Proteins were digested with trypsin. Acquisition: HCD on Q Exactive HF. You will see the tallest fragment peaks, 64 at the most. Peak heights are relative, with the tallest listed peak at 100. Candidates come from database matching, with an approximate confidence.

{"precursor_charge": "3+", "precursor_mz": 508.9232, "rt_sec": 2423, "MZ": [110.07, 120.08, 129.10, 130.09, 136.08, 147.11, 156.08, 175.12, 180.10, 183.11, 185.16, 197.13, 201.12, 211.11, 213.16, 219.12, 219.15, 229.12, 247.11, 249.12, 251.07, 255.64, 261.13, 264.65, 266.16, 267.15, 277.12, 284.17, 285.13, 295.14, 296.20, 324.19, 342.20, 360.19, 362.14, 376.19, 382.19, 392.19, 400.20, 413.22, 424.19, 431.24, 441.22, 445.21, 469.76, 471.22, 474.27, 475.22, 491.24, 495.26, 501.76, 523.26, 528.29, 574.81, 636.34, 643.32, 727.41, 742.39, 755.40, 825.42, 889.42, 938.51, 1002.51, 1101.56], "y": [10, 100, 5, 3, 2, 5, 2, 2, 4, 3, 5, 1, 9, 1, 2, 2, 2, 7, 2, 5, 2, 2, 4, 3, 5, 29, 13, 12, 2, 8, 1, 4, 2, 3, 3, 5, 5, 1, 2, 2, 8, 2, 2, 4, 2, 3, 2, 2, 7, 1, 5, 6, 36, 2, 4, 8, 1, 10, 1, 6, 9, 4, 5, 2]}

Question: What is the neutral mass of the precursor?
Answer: The m/z less the proton mass (1.00728), all multiplied by 3, is 1523.748 Da.

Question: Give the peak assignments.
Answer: 147.11: y1, 284.17: y2, 431.24: y3, 528.29: y4, 264.65: y4^2, 643.32: y5, 742.39: y6, 889.42: y7, 445.21: y7^2, 1002.51: y8, 501.76: y8^2, 295.14: b2, 424.19: b3, 523.26: b4, 636.34: b5, 129.10: y1-H2O, 130.09: y1-NH3, 266.16: y2-H2O, 825.42: y7-CH4SO, 413.22: y7-CH4SO^2, 938.51: y8-CH4SO, 469.76: y8-CH4SO^2, 267.15: a2, 495.26: a4, 185.16: internal VI-CO, 201.12: internal EV-CO, 211.11: internal EV-H2O, 213.16: internal VI, 219.12: internal M[Oxidation]V-CO, 229.12: internal EV, 247.11: internal M[Oxidation]V, 249.12: internal FE-CO, 261.13: internal IM[Oxidation], 277.12: internal FE, 285.13: internal FH, 324.19: internal EVI-H2O, 342.20: internal EVI, 360.19: internal VIM[Oxidation], 362.14: internal M[Oxidation]VD, 376.19: internal FEV, 382.19: internal PFH, 475.22: internal IM[Oxidation]VD, 110.07: immonium H, 120.08: immonium F

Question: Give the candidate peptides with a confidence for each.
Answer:
1) FFEVIM[Oxidation]VDPFHK (0.99)

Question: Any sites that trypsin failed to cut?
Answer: No missed sites.